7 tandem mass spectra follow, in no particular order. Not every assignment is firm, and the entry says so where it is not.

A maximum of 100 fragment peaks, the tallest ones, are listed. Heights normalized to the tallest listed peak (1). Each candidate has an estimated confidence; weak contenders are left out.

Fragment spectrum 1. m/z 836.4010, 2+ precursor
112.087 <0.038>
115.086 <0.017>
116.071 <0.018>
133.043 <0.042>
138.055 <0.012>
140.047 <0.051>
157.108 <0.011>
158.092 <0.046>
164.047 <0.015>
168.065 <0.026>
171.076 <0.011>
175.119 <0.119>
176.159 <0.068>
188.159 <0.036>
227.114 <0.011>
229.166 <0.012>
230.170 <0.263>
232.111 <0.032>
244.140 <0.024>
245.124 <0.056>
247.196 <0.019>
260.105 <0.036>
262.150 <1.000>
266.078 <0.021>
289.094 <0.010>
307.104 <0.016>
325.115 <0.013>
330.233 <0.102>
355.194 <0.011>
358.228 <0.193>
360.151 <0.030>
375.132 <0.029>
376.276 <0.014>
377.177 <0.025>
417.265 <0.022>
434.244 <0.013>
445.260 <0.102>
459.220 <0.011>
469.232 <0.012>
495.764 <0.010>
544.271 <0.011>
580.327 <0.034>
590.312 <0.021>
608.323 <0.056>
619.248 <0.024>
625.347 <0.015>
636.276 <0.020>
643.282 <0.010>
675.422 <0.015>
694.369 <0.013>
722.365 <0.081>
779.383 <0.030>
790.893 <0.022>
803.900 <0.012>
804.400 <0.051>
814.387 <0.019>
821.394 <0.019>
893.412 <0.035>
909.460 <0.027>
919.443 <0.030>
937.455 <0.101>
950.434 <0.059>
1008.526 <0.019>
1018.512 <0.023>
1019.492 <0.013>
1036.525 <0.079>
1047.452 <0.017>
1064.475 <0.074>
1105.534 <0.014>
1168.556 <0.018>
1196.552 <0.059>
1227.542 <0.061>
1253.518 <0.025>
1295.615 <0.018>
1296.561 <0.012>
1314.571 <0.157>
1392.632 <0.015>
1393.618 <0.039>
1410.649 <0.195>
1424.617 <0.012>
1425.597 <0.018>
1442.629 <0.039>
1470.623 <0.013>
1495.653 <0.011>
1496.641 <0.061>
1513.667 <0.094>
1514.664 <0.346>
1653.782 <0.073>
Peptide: [TMT6plex]-QSYNGGTVC[Carbamidomethyl]VDSR, probability 99%
Modified residues: a TMT 6/10/11-plex tag on the N-terminus and carbamidomethylation on C9
Matched intensity: 73%
Taxon: Nematostella vectensis
Peak annotations: 175.119 is y1 | 262.150 is y2 | 377.177 is y3 | 636.276 is y5 | 893.412 is y8 | 950.434 is y9 | 1064.475 is y10 | 1227.542 is y11 | 1314.571 is y12 | 358.228 is b1 | 445.260 is b2 | 608.323 is b3 | 722.365 is b4 | 779.383 is b5 | 937.455 is b7 | 1036.525 is b8 | 1196.552 is b9 | 1295.615 is b10 | 1410.649 is b11 | 157.108 is y1-H2O | 158.092 is y1-NH3 | 244.140 is y2-H2O | 245.124 is y2-NH3 | 360.151 is y3-NH3 | 459.220 is y4-NH3 | 619.248 is y5-NH3 | 1047.452 is y10-NH3 | 1296.561 is y12-H2O | 590.312 is b3-H2O | 919.443 is b7-H2O | 1018.512 is b8-H2O | 1019.492 is b8-NH3 | 1392.632 is b11-H2O | 1393.618 is b11-NH3 | 330.233 is a1 | 417.265 is a2 | 580.327 is a3 | 694.369 is a4 | 909.460 is a7 | 1008.526 is a8 | 1168.556 is a9 | 232.111 is int. VC[Carbamidomethyl]-CO | 260.105 is int. VC[Carbamidomethyl] | 375.132 is int. C[Carbamidomethyl]VD | 112.087 is immonium R-NH3 | 133.043 is immonium C(cam) | 230.170 is tag ion

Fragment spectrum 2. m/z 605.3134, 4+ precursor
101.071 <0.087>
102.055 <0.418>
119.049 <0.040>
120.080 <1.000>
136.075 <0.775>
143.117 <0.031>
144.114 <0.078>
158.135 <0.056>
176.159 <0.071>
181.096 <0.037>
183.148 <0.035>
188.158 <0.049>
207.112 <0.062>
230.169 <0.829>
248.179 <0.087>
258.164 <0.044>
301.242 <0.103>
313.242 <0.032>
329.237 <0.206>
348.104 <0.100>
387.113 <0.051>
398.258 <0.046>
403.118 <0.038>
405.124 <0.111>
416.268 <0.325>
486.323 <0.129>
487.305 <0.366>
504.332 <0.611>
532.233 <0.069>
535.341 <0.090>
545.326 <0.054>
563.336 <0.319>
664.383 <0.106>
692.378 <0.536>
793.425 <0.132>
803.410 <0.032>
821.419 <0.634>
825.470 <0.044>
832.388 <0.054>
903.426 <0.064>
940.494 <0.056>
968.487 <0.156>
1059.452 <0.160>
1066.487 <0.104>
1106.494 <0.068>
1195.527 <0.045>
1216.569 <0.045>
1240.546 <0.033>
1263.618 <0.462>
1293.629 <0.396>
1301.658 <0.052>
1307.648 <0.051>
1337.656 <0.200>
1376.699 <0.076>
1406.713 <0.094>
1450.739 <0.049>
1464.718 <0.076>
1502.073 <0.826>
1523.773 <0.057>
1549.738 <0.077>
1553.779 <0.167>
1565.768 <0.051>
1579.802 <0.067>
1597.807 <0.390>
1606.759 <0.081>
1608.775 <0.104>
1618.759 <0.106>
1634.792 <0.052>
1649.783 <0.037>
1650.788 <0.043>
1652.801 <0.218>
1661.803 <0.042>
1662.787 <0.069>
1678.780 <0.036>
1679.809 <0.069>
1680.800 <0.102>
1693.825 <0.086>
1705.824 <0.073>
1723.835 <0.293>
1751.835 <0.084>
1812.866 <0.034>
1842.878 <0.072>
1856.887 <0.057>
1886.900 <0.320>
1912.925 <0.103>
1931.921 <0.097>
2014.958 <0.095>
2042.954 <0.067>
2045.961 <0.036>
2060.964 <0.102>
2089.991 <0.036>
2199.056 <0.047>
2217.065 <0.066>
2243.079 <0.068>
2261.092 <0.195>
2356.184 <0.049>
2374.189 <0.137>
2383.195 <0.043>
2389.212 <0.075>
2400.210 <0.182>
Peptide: unassigned

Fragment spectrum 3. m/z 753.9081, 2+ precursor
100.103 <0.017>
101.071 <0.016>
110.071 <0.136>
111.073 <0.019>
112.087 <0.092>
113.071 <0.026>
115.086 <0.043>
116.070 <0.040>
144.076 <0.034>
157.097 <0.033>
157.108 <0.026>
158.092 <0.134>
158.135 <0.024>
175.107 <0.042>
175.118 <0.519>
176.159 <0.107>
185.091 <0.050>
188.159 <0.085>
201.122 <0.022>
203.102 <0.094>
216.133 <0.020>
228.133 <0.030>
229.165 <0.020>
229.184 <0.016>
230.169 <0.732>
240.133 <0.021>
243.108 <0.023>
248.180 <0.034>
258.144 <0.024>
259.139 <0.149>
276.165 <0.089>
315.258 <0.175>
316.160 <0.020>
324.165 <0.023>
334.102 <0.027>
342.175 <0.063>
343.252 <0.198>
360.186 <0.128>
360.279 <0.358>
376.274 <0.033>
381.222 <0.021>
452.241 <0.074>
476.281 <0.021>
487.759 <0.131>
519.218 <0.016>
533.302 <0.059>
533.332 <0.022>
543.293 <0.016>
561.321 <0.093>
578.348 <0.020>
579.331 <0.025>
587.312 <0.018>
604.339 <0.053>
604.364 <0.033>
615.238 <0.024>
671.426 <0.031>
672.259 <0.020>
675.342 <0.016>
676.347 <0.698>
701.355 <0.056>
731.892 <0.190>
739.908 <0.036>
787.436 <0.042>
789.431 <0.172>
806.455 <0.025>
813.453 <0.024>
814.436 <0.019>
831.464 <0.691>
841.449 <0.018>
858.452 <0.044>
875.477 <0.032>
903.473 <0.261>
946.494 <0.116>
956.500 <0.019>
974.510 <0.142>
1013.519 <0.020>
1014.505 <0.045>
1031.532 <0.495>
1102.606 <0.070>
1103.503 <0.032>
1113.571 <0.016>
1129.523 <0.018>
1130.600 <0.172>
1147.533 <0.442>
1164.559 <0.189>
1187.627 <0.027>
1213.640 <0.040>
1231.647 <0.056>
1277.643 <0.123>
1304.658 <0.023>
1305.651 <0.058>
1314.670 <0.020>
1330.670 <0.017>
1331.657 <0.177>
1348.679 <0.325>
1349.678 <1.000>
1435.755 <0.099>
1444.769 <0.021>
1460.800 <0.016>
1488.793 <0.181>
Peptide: [TMT6plex]-LW[Dioxidation]DLNAGVTTR, probability 90%
Modified residues: a TMT 6/10/11-plex tag on the N-terminus and dioxidation on W2
Matched intensity: 62%
Taxon: Nematostella vectensis
Peak annotations: 175.118 is y1 | 276.165 is y2 | 476.281 is y4 | 533.302 is y5 | 604.339 is y6 | 831.464 is y8 | 946.494 is y9 | 1164.559 is y10 | 343.252 is b1 | 561.321 is b2 | 676.347 is b3 | 789.431 is b4 | 903.473 is b5 | 974.510 is b6 | 1031.532 is b7 | 1130.600 is b8 | 1231.647 is b9 | 157.108 is y1-H2O | 158.092 is y1-NH3 | 259.139 is y2-NH3 | 360.186 is y3-NH3 | 587.312 is y6-NH3 | 701.355 is y7-NH3 | 813.453 is y8-H2O | 814.436 is y8-NH3 | 1147.533 is y10-NH3 | 956.500 is b6-H2O | 1013.519 is b7-H2O | 1014.505 is b7-NH3 | 1113.571 is b8-NH3 | 1213.640 is b9-H2O | 315.258 is a1 | 875.477 is a5 | 1102.606 is a8 | 157.097 is int. GV | 175.107 is int. TT-CO | 185.091 is int. TT-H2O | 201.122 is int. VT | 203.102 is int. TT | 228.133 is int. LN | 240.133 is int. GVT-H2O | 243.108 is int. NAG | 258.144 is int. GVT | 334.102 is int. W[Dioxidation]D | 342.175 is int. NAGV | 112.087 is immonium R-NH3 | 230.169 is tag ion

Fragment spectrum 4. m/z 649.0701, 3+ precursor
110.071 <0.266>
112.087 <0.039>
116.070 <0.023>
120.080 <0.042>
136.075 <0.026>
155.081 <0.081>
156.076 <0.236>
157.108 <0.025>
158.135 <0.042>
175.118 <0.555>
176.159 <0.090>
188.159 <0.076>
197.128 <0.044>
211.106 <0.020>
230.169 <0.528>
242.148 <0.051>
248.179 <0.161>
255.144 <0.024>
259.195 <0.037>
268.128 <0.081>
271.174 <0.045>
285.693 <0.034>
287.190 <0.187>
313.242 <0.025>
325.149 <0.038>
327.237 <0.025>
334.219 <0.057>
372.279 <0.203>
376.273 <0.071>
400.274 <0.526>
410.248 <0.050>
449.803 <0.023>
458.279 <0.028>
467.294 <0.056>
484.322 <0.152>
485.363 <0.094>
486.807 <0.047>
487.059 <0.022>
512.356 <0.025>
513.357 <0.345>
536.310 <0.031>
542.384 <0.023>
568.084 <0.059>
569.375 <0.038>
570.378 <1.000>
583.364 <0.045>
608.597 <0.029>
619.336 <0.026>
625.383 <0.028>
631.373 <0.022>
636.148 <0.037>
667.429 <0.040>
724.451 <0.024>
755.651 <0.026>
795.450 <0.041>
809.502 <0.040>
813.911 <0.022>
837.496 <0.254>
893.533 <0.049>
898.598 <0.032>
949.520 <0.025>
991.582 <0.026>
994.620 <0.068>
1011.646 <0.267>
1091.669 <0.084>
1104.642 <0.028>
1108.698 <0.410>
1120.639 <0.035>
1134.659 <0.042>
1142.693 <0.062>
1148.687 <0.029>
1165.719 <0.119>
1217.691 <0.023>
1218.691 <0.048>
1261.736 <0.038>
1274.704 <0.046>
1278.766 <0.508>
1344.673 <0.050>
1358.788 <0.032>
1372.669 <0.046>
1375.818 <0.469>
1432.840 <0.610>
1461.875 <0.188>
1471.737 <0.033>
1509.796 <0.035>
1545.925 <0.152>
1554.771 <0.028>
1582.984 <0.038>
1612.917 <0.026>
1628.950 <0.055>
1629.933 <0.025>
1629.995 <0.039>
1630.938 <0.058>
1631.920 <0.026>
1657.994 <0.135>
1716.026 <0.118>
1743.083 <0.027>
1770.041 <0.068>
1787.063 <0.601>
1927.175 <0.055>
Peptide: [TMT6plex]-GLIGPP[Oxidation]GPP[Oxidation]GK[TMT6plex]PVIR, probability 90%
Modified residues: a TMT 6/10/11-plex tag on the N-terminus, oxidation on P6, oxidation on P9 and a TMT 6/10/11-plex tag on K11
Matched intensity: 70%
Taxon: Nematostella vectensis
Peak annotations: 175.118 is y1 | 484.322 is y4 | 898.598 is y6 | 449.803 is y6++ | 1011.646 is y7 | 1108.698 is y8 | 1165.719 is y9 | 583.364 is y9++ | 1278.766 is y10 | 1375.818 is y11 | 1432.840 is y12 | 1545.925 is y13 | 287.190 is b1 | 400.274 is b2 | 513.357 is b3 | 570.378 is b4 | 667.429 is b5 | 837.496 is b7 | 1461.875 is b11 | 1657.994 is b13 | 157.108 is y1-H2O | 271.174 is y2-NH3 | 467.294 is y4-NH3 | 994.620 is y7-NH3 | 1091.669 is y8-NH3 | 1148.687 is y9-NH3 | 1261.736 is y10-NH3 | 631.373 is y10-NH3++ | 1358.788 is y11-NH3 | 259.195 is a1 | 372.279 is a2 | 485.363 is a3 | 542.384 is a4 | 809.502 is a7 | 1629.995 is a13 | 155.081 is int. GP | 197.128 is int. PV | 211.106 is int. PP[Oxidation] | 268.128 is int. GPP[Oxidation] | 325.149 is int. GPP[Oxidation]G | 625.383 is int. PP[Oxidation]GK[TMT6plex] | 724.451 is int. P[Oxidation]GK[TMT6plex]PV | 795.450 is int. P[Oxidation]GPP[Oxidation]GK[TMT6plex] | 112.087 is immonium R-NH3 | 230.169 is tag ion

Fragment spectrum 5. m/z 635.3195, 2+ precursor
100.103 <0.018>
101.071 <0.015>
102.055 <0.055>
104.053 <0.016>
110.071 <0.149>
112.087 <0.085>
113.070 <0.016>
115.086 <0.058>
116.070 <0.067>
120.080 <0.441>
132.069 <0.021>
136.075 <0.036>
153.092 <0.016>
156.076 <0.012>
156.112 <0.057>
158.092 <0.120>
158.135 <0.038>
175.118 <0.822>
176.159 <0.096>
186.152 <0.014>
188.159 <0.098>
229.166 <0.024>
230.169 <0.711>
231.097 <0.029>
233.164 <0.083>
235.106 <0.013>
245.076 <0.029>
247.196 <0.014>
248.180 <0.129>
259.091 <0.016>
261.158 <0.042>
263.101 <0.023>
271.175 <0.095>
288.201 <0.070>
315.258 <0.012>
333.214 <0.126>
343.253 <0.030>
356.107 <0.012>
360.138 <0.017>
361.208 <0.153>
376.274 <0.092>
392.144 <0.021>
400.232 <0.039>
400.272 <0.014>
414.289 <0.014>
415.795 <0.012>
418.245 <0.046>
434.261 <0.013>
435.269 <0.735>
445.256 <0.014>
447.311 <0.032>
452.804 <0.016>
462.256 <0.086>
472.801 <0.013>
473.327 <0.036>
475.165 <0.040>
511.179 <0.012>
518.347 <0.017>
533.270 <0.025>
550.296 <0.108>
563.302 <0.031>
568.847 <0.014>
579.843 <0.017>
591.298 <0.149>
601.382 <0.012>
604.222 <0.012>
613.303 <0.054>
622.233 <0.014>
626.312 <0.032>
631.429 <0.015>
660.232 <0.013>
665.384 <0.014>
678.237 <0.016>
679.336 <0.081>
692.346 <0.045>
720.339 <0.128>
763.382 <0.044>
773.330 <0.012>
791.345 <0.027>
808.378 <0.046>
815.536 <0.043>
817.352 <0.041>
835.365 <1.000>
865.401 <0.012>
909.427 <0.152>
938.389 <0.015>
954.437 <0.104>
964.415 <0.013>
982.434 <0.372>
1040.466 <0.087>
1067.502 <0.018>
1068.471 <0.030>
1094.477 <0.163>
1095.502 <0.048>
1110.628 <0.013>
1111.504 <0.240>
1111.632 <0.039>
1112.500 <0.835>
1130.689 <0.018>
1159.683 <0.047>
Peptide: [TMT6plex]-MTQ[Deamidated]EDFIR, probability 99%
Modified residues: a TMT 6/10/11-plex tag on the N-terminus and deamidation on Q3
Matched intensity: 67%
Taxon: Nematostella vectensis
Peak annotations: 175.118 is y1 | 288.201 is y2 | 435.269 is y3 | 550.296 is y4 | 679.336 is y5 | 808.378 is y6 | 909.427 is y7 | 361.208 is b1 | 462.256 is b2 | 591.298 is b3 | 720.339 is b4 | 835.365 is b5 | 982.434 is b6 | 158.092 is y1-NH3 | 271.175 is y2-NH3 | 418.245 is y3-NH3 | 533.270 is y4-NH3 | 791.345 is y6-NH3 | 817.352 is b5-H2O | 964.415 is b6-H2O | 333.214 is a1 | 434.261 is a2 | 563.302 is a3 | 692.346 is a4 | 954.437 is a6 | 626.312 is precursor-H2O++ | 231.097 is int. TQ[Deamidated] | 233.164 is int. FI-CO | 235.106 is int. DF-CO | 245.076 is int. ED | 259.091 is int. Q[Deamidated]E | 261.158 is int. FI | 263.101 is int. DF | 360.138 is int. TQ[Deamidated]E | 392.144 is int. EDF | 475.165 is int. TQ[Deamidated]ED | 102.055 is immonium E | 104.053 is immonium M | 112.087 is immonium R-NH3 | 120.080 is immonium F | 230.169 is tag ion

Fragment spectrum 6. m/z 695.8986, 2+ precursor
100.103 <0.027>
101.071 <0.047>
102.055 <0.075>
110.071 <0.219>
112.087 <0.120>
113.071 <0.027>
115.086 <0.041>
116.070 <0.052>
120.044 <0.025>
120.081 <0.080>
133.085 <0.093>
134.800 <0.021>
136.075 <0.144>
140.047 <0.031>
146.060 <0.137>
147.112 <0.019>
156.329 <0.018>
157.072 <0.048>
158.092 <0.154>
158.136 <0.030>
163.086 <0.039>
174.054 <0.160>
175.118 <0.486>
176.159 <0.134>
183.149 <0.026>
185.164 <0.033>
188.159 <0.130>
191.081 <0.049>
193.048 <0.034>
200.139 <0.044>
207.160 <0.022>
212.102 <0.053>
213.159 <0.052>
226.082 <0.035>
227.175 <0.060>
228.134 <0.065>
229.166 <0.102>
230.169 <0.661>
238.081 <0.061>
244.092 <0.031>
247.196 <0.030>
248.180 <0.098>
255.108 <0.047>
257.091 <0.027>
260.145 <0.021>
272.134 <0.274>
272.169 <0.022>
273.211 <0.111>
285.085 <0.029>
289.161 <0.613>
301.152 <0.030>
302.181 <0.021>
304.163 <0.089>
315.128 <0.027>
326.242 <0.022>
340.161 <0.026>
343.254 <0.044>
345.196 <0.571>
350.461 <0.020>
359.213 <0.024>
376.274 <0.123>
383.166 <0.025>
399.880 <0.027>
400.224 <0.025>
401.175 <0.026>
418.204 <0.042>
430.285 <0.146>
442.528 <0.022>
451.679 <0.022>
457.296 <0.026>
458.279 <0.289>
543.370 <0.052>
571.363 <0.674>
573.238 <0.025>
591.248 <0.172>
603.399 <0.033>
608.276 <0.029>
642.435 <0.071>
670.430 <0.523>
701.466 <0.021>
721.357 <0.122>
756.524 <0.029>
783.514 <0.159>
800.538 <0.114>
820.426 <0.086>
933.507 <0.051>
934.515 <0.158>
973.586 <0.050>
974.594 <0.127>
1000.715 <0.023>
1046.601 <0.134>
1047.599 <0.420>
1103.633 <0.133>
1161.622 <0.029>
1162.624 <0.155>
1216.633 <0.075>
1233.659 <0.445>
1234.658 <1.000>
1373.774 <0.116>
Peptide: [TMT6plex]-DLLVLW[Trp->Kynurenin]ENR, probability 90%
Modified residues: a TMT 6/10/11-plex tag on the N-terminus and oxidation to kynurenine on W6
Matched intensity: 51%
Taxon: Nematostella vectensis
Peak annotations: 175.118 is y1 | 289.161 is y2 | 418.204 is y3 | 608.276 is y4 | 721.357 is y5 | 820.426 is y6 | 933.507 is y7 | 1046.601 is y8 | 345.196 is b1 | 458.279 is b2 | 571.363 is b3 | 670.430 is b4 | 783.514 is b5 | 973.586 is b6 | 158.092 is y1-NH3 | 272.134 is y2-NH3 | 401.175 is y3-NH3 | 591.248 is y4-NH3 | 430.285 is a2 | 543.370 is a3 | 642.435 is a4 | 185.164 is int. LV-CO | 213.159 is int. LV | 226.082 is int. EN-H2O | 227.175 is int. LL | 244.092 is int. EN | 304.163 is int. LW[Trp->Kynurenin] | 326.242 is int. LLV | 102.055 is immonium E | 112.087 is immonium R-NH3 | 230.169 is tag ion

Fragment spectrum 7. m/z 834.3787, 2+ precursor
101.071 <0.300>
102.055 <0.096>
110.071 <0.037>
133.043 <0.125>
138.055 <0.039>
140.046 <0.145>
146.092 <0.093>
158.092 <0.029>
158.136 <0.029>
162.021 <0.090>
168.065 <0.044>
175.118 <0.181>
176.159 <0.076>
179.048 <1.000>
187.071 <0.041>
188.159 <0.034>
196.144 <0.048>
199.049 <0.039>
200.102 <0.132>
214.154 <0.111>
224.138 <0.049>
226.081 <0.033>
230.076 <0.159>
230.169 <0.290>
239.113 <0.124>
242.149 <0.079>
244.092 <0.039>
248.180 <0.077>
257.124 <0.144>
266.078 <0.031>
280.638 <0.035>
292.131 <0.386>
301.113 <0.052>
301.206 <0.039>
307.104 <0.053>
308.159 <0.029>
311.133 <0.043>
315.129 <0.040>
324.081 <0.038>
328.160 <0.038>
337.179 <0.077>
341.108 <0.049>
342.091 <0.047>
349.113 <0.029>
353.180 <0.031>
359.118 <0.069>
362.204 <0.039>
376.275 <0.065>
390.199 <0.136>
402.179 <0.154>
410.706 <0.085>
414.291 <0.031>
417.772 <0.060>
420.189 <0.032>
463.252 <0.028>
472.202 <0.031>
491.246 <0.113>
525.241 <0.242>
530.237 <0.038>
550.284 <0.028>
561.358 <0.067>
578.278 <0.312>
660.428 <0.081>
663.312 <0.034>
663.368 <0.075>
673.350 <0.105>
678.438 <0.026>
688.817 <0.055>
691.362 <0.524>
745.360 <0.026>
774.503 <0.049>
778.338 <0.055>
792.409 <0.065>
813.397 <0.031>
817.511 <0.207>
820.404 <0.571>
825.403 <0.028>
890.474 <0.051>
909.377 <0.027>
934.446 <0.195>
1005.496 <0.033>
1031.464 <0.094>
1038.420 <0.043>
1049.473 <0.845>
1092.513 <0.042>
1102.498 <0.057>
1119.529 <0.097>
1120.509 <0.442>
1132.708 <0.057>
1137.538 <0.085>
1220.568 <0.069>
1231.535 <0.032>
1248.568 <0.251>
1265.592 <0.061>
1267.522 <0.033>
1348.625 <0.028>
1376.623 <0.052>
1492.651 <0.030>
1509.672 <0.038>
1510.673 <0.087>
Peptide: [TMT6plex]-C[Carbamidomethyl]TSLENDAQQLC[Carbamidomethyl], probability 99%
Modified residues: a TMT 6/10/11-plex tag on the N-terminus, carbamidomethylation on C1 and carbamidomethylation on C12
Matched intensity: 69%
Taxon: Nematostella vectensis
Peak annotations: 179.048 is y1 | 292.131 is y2 | 420.189 is y3 | 390.199 is b1 | 491.246 is b2 | 578.278 is b3 | 691.362 is b4 | 820.404 is b5 | 934.446 is b6 | 1049.473 is b7 | 1120.509 is b8 | 1248.568 is b9 | 1376.623 is b10 | 402.179 is y3-H2O | 530.237 is y4-H2O | 673.350 is b4-H2O | 1031.464 is b7-H2O | 1102.498 is b8-H2O | 1231.535 is b9-NH3 | 362.204 is a1 | 463.252 is a2 | 550.284 is a3 | 663.368 is a4 | 792.409 is a5 | 1092.513 is a8 | 1220.568 is a9 | 1348.625 is a10 | 187.071 is int. DA | 200.102 is int. AQ | 214.154 is int. QL-CO | 226.081 is int. EN-H2O | 230.076 is int. ND | 242.149 is int. QL | 244.092 is int. EN | 257.124 is int. QQ | 301.113 is int. NDA | 315.129 is int. DAQ | 328.160 is int. AQQ | 341.108 is int. END-H2O | 359.118 is int. END | 472.202 is int. LEND | 101.071 is immonium Q | 102.055 is immonium E | 133.043 is immonium C(cam) | 230.169 is tag ion

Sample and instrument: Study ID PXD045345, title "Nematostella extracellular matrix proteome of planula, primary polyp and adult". The sample is from Nematostella vectensis. Peptides were produced with trypsin as the protease. Source instrument: Q Exactive.